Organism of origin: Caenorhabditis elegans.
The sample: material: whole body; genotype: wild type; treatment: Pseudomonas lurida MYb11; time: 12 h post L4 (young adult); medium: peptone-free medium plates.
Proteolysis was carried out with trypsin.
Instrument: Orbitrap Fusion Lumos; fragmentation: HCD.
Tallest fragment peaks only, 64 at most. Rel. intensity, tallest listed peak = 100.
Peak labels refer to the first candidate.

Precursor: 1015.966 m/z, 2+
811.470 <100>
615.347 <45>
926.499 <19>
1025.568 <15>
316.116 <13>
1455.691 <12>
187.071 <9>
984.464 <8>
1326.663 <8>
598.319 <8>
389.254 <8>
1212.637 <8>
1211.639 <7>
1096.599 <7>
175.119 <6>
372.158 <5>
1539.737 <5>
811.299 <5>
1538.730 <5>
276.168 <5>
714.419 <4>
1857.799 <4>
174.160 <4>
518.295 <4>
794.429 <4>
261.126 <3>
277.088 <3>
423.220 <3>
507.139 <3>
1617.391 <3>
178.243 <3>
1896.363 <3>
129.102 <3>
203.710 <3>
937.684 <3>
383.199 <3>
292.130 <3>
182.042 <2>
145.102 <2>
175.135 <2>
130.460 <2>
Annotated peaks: 175.119 (y1 +R) | 276.168 (y2 +T) | 389.254 (y3 +I) | 518.295 (y4 +E) | 615.347 (y5 +P) | 714.419 (y6 +V) | 811.470 (y7 +P) | 926.499 (y8 +D) | 1025.568 (y9 +V) | 1096.599 (y10 +A) | 1211.639 (y11 +D) | 1326.663 (y12 +D) | 1455.691 (y13 +E) | 187.071 (b2 +GE) | 316.116 (b3 +E) | 598.319 (y5-NH3) | 261.126 (internal LM[Oxidation]) | 277.088 (internal M[Oxidation]E) | 507.139 (internal M[Oxidation]EDD) | 1212.637 (y11 iso1)
Rank 1: GEELM[Oxidation]EDDAVDPVPEITR
Confidence in the match: 0.99
Formula: C84H135N21O35S
Theoretical neutral mass: 2029.9150 Da
Explained intensity: 79%
Bonds covered: 15 of 17
Source protein: Transitional endoplasmic reticulum ATPase homolog 1 (cdc-48.1, P54811)
Location: 727-744
Taxon: Caenorhabditis elegans